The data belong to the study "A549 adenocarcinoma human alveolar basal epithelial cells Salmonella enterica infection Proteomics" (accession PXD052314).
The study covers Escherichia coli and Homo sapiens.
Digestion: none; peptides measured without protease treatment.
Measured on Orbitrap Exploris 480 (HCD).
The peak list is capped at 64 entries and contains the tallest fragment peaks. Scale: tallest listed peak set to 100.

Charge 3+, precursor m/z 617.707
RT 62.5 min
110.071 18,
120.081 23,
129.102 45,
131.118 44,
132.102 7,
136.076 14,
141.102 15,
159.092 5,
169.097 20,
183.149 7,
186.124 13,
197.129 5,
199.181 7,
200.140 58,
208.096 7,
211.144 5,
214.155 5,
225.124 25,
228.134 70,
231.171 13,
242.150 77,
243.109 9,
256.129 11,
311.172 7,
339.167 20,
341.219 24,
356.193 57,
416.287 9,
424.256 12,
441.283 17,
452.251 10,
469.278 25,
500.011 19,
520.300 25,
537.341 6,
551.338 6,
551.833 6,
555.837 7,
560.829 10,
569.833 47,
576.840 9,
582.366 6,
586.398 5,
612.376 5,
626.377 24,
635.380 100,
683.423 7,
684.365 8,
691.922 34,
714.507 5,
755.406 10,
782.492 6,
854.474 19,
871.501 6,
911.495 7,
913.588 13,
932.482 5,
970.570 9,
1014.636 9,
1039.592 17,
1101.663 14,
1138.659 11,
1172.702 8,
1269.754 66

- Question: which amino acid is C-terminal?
  It is leucine or isoleucine (L/I).

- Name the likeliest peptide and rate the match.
  LQNIIPASTGAAKAVGKVI
ID confidence: 99%
Other possibilities: none found

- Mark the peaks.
  y1 = 132.102, y2 = 231.171, y4 = 416.287, y6 = 586.398, y10 = 913.588, y11 = 1014.636, y12 = 1101.663, y12++ = 551.338, y13 = 1172.702, y14 = 1269.754, y14++ = 635.380, y15++ = 691.922, b2 = 242.150, b3 = 356.193, b4 = 469.278, b5 = 582.366, y14-H2O++ = 626.377, b2-NH3 = 225.124, b3-NH3 = 339.167, b4-NH3 = 452.251, a2 = 214.155, a4 = 441.283, internal-PA-CO = 141.102, internal-PA = 169.097, internal-IP-CO = 183.149, internal-GK = 186.124, internal-AK = 200.140, internal-IP = 211.144, internal-NI = 228.134, internal-QN = 243.109, internal-PAS = 256.129, internal-NII = 341.219

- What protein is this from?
  Glyceraldehyde-3-phosphate dehydrogenase (GAPDH, P04406, Homo sapiens), residues 203 to 221.

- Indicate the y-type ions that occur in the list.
  y1, y2, y4, y6, y10, y11, y12, y13, y14 and y15.

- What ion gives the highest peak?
  m/z 635.380 represents y14++, namely the last 14 residues (PASTGAAKAVGKVI), charge 2+.